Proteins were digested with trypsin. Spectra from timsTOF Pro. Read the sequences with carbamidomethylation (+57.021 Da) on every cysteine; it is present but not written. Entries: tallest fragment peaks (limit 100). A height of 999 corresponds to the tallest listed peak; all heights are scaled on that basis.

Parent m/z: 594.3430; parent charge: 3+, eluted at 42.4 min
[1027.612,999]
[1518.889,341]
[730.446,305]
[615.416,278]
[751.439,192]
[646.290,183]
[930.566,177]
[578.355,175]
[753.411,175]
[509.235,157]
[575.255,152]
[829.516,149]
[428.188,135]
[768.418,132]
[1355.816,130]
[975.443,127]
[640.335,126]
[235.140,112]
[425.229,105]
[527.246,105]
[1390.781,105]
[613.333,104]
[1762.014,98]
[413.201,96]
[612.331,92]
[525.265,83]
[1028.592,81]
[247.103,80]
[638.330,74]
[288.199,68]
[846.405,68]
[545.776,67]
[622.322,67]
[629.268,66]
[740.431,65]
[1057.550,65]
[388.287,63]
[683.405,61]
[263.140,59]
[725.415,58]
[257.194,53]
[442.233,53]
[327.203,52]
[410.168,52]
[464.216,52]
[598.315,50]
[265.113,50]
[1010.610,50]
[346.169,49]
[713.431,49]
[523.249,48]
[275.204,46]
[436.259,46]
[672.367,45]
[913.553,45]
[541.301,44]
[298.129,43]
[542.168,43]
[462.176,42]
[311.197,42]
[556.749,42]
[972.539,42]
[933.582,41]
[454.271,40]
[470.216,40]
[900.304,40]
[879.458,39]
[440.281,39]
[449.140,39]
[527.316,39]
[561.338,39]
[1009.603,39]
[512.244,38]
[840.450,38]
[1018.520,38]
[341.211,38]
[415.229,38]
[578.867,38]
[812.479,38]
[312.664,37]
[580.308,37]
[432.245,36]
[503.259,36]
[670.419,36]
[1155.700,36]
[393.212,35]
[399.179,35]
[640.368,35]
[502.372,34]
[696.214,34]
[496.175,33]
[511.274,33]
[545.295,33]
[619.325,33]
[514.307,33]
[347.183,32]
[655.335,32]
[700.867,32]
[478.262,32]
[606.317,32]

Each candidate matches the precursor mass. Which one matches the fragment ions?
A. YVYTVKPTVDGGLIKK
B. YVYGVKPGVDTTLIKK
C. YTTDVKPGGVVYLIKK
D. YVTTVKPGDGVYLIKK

Option A. Matched b and y ion counts: 14 for A, 5 for B, 3 for C and 5 for D.

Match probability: 99%
Annotation:
- 235.140: a2
- 257.194: y2-H2O
- 263.140: b2
- 275.204: y2
- 327.203: int KPT
- 388.287: y3
- 413.201: int PTVD
- 509.235: b4-H2O
- 514.307: y10^2
- 527.246: b4
- 578.355: y11^2
- 615.416: y6
- 713.431: y7-NH3
- 730.446: y7
- 751.439: y14-NH3^2
- 812.479: y8-NH3
- 829.516: y8
- 913.553: y9-NH3
- 930.566: y9
- 1009.603: y10-H2O
- 1027.612: y10
- 1155.700: y11
- 1355.816: y13
- 1518.889: y14